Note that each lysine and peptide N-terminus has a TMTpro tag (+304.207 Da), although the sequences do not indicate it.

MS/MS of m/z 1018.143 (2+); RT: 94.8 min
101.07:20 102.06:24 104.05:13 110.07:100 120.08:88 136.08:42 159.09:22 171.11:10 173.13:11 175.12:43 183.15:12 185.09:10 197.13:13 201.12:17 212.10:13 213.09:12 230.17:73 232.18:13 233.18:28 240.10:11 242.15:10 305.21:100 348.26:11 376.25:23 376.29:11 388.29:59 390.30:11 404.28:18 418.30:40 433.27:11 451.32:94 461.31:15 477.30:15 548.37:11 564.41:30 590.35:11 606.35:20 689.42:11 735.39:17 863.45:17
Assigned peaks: y1 +K (451.32), y2 +L (564.41), b1 +V (404.28), b2 +G (461.31), b3 +E (590.35), b4 +V (689.42), a1 (376.29), imm(E) (102.06), tag ion (305.21)
Suggested sequence: VGEVLNSILLELK
Confidence in the match: confident
Close rivals: n/a
Modifications: only the fixed ones
Matched intensity: 28%
Bond coverage: 6 of 12
Source protein: Angiotensinogen (Agt, P11859)
Organism: Mus musculus
Order not shown by the fragments: L5-E11

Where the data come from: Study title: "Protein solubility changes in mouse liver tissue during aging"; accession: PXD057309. The sample comes from Mus musculus. Sample details: run type: fraction series; material: liver; fraction: 22. Digestion was done with trypsin. The measurements used Orbitrap Exploris 480 as the mass spectrometer and HCD for fragmentation.